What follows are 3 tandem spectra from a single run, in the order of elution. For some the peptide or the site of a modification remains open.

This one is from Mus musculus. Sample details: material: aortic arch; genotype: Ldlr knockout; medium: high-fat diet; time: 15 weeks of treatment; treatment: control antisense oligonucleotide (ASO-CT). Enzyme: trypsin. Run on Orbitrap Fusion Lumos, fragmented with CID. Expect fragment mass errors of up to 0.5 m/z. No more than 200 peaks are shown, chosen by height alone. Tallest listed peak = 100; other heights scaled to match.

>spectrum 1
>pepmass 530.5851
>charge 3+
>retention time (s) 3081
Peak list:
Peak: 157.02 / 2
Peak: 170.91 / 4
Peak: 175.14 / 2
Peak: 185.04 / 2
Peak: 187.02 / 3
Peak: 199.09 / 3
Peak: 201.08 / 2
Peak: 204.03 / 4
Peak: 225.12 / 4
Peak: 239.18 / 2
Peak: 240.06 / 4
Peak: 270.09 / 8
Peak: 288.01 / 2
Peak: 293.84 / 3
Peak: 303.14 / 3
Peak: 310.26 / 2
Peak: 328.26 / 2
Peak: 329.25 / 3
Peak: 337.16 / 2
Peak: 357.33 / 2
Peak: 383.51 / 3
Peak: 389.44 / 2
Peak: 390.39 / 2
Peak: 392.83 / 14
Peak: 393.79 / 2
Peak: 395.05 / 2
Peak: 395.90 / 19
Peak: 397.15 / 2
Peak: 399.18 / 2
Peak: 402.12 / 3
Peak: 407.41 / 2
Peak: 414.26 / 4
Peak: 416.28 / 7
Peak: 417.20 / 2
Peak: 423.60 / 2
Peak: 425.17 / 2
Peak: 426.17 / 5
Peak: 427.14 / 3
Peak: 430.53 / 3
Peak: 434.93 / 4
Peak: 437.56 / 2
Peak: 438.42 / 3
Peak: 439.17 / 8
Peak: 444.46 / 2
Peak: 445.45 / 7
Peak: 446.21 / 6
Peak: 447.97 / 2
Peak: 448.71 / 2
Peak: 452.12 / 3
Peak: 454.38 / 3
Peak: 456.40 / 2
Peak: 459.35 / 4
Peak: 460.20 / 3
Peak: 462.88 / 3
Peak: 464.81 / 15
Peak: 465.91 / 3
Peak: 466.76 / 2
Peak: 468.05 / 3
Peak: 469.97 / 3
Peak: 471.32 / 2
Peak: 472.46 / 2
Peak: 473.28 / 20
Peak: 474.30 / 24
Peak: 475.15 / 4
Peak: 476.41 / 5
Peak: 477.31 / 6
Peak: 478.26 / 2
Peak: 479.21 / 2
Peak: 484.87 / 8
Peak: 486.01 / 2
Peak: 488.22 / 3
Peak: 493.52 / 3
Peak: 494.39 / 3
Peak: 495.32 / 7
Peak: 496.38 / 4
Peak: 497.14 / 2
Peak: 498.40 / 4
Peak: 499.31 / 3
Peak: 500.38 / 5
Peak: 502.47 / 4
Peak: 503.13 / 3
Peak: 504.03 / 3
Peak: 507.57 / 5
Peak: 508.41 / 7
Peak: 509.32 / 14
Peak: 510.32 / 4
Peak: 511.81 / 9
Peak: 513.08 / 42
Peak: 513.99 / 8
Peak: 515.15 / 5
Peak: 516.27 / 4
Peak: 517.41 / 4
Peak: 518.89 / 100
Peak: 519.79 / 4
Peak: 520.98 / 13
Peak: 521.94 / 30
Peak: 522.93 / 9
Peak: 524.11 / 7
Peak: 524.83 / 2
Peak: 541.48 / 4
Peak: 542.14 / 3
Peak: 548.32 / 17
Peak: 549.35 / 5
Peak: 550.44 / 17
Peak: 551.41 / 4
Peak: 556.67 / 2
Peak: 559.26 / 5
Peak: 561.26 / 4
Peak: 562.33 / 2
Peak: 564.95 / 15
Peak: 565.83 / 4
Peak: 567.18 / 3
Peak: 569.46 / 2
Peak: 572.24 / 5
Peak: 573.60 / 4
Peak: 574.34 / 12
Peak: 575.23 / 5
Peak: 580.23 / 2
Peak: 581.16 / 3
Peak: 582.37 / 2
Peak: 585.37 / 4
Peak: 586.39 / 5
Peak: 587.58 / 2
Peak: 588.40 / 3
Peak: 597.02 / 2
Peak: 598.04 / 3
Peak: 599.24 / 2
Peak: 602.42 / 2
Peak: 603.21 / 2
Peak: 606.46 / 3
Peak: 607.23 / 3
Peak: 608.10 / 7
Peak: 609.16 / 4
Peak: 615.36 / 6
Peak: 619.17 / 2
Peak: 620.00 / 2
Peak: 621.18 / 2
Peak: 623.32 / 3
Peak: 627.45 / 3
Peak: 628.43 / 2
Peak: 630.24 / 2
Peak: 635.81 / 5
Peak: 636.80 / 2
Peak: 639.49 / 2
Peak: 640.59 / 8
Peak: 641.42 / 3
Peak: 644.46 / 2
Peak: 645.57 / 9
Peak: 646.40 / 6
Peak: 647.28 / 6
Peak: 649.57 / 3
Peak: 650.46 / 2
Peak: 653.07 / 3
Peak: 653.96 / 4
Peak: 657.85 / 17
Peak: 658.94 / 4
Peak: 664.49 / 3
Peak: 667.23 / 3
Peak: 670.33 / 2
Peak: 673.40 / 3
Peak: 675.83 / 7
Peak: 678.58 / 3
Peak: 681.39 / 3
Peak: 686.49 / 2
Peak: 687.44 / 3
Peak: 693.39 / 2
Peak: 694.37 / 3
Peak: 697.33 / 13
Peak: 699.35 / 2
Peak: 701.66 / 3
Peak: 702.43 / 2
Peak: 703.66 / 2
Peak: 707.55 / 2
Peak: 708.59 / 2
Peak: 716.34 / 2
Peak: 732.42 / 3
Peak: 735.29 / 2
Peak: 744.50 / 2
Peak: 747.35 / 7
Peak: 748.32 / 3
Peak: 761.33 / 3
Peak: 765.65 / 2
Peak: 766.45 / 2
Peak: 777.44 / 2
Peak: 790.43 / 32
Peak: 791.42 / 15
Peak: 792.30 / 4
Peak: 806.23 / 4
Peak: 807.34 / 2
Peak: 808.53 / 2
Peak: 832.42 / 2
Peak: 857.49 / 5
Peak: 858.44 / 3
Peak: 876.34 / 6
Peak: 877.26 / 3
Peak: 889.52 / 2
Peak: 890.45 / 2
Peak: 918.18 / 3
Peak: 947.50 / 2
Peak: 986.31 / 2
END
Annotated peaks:
425.17	y3
474.30	y7++
464.81	y12+++
697.33	b8-NH3
574.34	b11-H2O++
Potential peptides: {"VVGNDTGAYKC(+57.02)SYR": "low, 45%"}
Precursor neutral mass: 1588.733 Da

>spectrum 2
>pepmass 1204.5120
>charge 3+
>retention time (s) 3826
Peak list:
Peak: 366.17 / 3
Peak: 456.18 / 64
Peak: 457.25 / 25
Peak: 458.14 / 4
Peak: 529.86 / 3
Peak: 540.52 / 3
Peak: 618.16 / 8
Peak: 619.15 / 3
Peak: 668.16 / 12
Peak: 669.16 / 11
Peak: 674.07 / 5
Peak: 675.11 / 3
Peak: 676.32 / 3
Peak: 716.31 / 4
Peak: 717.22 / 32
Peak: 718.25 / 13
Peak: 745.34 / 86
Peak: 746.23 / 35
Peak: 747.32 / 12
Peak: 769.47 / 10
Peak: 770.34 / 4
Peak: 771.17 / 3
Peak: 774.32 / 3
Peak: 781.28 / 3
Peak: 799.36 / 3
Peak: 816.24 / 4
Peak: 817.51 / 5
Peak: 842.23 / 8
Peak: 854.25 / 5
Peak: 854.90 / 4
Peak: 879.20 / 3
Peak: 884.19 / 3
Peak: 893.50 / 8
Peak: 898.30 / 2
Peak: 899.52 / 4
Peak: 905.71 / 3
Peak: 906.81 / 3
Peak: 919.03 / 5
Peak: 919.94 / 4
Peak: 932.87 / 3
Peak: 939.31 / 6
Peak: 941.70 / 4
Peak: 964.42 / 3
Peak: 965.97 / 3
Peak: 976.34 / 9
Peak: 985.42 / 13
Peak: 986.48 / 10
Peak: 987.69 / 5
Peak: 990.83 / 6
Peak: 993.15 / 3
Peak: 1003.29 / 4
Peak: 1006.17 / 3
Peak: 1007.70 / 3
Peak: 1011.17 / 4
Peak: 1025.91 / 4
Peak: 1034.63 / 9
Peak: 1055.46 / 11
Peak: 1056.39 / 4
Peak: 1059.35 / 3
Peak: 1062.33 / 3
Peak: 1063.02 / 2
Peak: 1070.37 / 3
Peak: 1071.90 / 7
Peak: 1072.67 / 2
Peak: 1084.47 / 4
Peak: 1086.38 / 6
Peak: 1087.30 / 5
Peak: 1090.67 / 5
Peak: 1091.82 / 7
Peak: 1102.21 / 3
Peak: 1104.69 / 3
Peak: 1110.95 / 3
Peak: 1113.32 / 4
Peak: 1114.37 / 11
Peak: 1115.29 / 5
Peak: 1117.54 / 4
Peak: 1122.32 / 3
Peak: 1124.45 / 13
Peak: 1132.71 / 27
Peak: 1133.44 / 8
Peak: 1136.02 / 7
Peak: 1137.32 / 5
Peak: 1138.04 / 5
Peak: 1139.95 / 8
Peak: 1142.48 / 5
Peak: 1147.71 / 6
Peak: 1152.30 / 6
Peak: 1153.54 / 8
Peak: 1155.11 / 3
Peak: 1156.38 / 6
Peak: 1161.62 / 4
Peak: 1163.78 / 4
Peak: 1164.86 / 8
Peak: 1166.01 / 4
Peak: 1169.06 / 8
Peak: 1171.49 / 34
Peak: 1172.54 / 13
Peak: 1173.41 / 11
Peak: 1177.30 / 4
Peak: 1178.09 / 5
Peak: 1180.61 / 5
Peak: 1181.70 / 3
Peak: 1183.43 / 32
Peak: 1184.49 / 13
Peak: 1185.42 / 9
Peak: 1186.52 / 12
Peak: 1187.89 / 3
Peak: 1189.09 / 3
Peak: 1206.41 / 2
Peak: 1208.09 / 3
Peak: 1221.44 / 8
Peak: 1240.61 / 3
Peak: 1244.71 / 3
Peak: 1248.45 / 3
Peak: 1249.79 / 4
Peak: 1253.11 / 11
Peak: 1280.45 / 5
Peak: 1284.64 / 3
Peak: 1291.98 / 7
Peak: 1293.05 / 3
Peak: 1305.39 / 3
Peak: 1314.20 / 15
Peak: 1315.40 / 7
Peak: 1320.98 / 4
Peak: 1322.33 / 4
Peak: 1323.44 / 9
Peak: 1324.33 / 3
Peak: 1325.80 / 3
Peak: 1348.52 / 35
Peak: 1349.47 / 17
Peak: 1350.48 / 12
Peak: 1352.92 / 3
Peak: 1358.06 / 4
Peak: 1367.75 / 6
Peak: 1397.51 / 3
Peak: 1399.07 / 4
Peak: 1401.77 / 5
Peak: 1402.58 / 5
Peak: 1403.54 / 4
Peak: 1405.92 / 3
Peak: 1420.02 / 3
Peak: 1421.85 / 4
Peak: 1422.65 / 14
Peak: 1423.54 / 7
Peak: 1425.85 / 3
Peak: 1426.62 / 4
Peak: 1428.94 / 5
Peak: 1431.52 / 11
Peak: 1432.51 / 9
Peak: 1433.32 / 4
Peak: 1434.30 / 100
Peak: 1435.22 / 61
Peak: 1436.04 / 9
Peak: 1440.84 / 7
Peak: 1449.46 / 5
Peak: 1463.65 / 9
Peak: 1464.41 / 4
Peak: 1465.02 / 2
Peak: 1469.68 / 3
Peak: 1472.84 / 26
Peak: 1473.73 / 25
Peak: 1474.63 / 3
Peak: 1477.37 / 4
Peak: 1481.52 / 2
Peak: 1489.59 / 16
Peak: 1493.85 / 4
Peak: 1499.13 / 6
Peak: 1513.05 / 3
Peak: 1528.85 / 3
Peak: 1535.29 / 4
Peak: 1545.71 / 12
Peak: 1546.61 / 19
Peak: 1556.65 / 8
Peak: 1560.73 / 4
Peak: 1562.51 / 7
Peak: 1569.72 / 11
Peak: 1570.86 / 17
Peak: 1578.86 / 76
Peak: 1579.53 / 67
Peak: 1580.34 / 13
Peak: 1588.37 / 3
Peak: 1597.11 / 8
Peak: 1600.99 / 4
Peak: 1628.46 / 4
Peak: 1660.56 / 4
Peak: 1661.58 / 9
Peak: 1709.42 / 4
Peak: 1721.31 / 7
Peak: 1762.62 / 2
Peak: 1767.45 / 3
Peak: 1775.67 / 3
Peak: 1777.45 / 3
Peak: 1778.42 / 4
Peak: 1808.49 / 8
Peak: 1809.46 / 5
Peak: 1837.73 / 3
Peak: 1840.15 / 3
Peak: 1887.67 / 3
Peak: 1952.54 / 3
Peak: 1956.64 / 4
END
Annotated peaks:
456.18	y4
769.47	y7
898.30	y8
985.42	y9
1114.37	y10
1171.49	y11
1431.52	y13
1545.71	y15
1775.67	y17
1132.71	y21++
1434.30	y26++
1579.53	y29++
745.34	b7
842.23	b8
1348.52	b12
1560.73	b14
976.34	b17++
1314.20	b24++
1472.84	b27++
1578.86	b29++
1153.54	y11-H2O
1183.43	b11-H2O
1463.65	b27-H2O++
1569.72	b29-H2O++
668.16	y6 or y12++
1489.59	y28-NH3++ or y28-H2O++
457.25	y4 M+1
746.23	b7 M+1
770.34	y7 M+1
986.48	y9 M+1
1115.29	y10 M+1
1172.54	y11 M+1
1349.47	b12 M+1
1432.51	y13 M+1
Potential peptides: {"REAPYGAPPFDM(+15.99)PDFEDDGGPYGESETPDPPSR": "very high, 99%"}
Modified residues: oxidation on M12
Calculated monoisotopic mass: 3610.5107 Da
Precursor neutral mass: 3610.514 Da

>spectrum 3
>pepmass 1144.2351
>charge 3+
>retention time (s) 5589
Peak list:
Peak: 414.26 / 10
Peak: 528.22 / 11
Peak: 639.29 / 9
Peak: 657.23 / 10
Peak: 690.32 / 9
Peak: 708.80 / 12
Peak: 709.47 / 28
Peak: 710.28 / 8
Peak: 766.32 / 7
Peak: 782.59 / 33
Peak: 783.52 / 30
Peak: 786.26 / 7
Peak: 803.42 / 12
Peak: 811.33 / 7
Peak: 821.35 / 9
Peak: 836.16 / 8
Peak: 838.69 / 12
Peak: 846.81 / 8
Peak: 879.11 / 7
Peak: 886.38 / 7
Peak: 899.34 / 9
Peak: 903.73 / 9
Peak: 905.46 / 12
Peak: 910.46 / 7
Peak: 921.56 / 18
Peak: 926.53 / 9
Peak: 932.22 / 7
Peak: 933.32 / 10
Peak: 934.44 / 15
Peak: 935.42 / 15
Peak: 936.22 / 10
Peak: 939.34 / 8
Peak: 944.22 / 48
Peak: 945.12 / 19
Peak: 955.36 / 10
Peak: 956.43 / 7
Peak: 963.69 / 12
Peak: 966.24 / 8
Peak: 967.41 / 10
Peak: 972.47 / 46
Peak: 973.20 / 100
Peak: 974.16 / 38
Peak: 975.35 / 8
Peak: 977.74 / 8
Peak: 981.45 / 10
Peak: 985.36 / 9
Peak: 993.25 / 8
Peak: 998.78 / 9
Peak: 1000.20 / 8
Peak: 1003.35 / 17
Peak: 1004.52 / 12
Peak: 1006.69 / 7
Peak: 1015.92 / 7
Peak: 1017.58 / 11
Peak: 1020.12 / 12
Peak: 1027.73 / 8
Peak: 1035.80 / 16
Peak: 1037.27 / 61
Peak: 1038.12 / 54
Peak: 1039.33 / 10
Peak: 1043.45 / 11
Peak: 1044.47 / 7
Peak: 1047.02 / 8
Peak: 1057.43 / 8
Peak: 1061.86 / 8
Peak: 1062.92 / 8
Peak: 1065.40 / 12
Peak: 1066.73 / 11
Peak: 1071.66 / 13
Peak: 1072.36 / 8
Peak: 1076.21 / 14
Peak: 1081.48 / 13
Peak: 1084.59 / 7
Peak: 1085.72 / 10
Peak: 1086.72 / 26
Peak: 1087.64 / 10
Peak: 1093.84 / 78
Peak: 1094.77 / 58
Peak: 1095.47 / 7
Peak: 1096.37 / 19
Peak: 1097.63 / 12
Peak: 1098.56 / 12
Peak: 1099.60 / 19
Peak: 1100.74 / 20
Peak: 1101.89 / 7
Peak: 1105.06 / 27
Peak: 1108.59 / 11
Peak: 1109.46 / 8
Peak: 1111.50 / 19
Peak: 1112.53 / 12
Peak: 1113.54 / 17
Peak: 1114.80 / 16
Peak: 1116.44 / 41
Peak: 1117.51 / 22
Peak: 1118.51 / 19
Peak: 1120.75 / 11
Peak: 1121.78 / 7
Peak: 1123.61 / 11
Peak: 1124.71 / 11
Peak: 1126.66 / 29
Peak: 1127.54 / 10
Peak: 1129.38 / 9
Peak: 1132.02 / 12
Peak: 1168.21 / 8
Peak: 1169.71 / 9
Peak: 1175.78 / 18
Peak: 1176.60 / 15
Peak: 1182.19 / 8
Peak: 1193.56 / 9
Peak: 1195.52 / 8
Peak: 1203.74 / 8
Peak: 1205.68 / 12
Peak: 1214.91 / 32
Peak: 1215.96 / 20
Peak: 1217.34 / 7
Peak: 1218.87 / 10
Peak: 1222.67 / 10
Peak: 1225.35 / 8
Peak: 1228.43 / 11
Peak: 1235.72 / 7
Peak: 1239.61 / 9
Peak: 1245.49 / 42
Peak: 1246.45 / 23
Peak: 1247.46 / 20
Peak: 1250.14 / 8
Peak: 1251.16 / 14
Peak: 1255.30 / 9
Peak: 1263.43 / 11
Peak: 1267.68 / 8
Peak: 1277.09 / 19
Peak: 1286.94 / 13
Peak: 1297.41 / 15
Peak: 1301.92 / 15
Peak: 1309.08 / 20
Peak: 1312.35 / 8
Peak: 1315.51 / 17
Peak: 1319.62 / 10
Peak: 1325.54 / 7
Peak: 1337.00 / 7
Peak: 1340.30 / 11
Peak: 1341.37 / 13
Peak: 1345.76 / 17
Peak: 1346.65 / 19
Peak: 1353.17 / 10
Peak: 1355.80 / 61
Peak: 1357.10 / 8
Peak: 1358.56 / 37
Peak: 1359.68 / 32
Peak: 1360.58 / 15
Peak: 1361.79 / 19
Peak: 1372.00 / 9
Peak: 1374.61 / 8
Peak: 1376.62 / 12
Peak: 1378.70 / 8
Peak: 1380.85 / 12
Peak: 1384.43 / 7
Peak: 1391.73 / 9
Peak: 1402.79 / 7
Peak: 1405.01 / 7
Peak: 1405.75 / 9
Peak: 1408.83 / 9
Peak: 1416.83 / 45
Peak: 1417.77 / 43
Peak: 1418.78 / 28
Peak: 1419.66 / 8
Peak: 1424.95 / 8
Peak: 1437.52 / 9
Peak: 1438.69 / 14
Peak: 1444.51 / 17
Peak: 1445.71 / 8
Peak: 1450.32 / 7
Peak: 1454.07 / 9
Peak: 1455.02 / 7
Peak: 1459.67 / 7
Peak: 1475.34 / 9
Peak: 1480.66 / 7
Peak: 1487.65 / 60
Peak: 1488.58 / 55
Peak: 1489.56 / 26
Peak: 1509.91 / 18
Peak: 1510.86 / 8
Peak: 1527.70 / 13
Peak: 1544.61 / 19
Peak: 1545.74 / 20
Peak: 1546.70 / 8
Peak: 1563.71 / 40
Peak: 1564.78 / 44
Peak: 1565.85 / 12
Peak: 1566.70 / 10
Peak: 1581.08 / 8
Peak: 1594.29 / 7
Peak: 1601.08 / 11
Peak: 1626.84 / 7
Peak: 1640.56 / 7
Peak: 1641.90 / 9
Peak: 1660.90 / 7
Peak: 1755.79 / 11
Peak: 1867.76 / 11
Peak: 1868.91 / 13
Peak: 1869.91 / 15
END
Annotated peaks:
414.26	y4
690.32	y6
1017.58	y9
1175.78	y11
1319.62	y13
1416.83	y14
1563.71	y15
782.59	y15++
944.22	y18++
972.47	y19++
1037.27	y20++
1093.84	y21++
1214.91	y23++
1250.14	y24++
932.22	b8
1003.35	b9
1116.44	b10
1245.49	b11
1358.56	b12
1487.65	b13
1544.61	b14
934.44	b17++
1084.59	y21-H2O++
786.26	b7-NH3
985.36	b9-H2O
1228.43	b11-NH3
1459.67	a13
803.42	y7 or b7
1004.52	b9 M+1
1117.51	b10 M+1
1176.60	y11 M+1
1246.45	b11 M+1
1359.68	b12 M+1
1417.77	y14 M+1
1488.58	b13 M+1
1564.78	y15 M+1
Potential peptides: {"LDDQSEDEALELEGPLIM(+15.99)PGSGTDVLYIGPLK": "high, 90%"}
Modified residues: oxidation on M18
Calculated monoisotopic mass: 3429.6749 Da
Precursor neutral mass: 3429.683 Da